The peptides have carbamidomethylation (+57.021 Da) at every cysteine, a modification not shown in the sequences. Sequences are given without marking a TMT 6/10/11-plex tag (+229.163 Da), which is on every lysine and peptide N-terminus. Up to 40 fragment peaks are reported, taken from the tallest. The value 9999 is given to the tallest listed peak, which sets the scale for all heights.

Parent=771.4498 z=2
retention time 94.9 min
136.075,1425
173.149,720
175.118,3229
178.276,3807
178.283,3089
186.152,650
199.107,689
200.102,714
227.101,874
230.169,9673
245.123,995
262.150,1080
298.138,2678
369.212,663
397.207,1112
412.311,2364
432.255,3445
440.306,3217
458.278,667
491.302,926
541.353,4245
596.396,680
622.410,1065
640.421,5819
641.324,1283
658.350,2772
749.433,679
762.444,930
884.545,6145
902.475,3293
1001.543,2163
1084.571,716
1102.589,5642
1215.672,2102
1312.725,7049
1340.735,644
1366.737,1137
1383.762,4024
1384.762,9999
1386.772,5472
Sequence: PITVMIPEAVSR (0.99)
Formula: C66[13C]4H121N16[15N]O19S; Calculated mass: 1540.8850 Da; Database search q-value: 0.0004; Neutral mass: 1540.885 Da; Residues whose order the peaks leave open: M5-I6, P7-E8, A9-V10
Annotated peaks: 175.12 y1+, 199.11 int(PE-CO), 227.10 int(PE), 230.17 whole tag, 245.12 y2-NH3+, 262.15 y2+, 298.14 int(PEA), 397.21 int(PEAV), 412.31 a2+, 432.26 y4+, 440.31 b2+, 541.35 b3+, 622.41 b4-H2O+, 640.42 b4+, 641.32 y6-NH3+, 658.35 y6+, 762.44 parent-H2O++, 884.55 b6+, 902.48 y8+, 1001.54 y9+, 1084.57 y10-H2O+, 1102.59 y10+, 1215.67 y11+

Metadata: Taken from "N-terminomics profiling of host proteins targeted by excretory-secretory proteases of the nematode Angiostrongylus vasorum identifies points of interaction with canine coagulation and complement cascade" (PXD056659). Species listed for the study: Canis lupus familiaris and Angiostrongylus vasorum. Sample conditions: material: serum; health: healthy; tmt channels: Angiostrongylus vasorum ESP-treated and PBS control, 5 dogs each; extract: post-polymer N-terminal peptides (TAILS). The protein sample was treated with trypsin for digestion. Run on Orbitrap Fusion Lumos, fragmented with HCD.